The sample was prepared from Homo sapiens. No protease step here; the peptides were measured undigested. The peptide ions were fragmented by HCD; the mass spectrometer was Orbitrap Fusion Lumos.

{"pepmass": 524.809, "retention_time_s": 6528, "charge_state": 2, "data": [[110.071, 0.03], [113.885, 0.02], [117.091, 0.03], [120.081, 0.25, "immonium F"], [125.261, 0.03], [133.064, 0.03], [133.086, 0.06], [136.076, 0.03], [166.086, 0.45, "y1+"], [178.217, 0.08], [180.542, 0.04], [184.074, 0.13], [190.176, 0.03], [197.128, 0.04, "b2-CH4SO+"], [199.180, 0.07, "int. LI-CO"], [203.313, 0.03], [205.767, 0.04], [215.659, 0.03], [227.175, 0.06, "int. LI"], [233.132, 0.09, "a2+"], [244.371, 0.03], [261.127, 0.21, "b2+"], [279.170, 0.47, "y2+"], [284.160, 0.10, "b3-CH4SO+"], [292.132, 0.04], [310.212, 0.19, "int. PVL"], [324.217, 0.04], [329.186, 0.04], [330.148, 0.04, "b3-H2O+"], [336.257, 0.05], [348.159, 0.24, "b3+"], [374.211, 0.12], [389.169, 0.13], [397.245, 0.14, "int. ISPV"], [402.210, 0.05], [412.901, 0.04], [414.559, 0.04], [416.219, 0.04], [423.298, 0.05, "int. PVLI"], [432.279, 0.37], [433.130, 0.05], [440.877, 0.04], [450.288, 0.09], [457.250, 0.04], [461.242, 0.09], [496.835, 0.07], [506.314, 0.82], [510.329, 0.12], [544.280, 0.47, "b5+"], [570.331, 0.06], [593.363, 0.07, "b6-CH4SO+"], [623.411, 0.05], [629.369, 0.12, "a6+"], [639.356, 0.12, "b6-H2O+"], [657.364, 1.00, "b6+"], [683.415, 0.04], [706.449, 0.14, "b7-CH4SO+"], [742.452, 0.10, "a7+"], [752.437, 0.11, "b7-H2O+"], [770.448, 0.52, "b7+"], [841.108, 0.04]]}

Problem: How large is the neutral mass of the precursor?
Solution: 1047.603 Da = 2 × (m/z − 1.00728).

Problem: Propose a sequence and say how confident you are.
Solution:
  M[Oxidation]ISPVLILF | confident

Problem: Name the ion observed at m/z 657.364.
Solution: Ion b6+ is the peak at m/z 657.364: the first 6 residues (MISPVL), charge 1+.

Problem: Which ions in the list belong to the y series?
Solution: y1 and y2.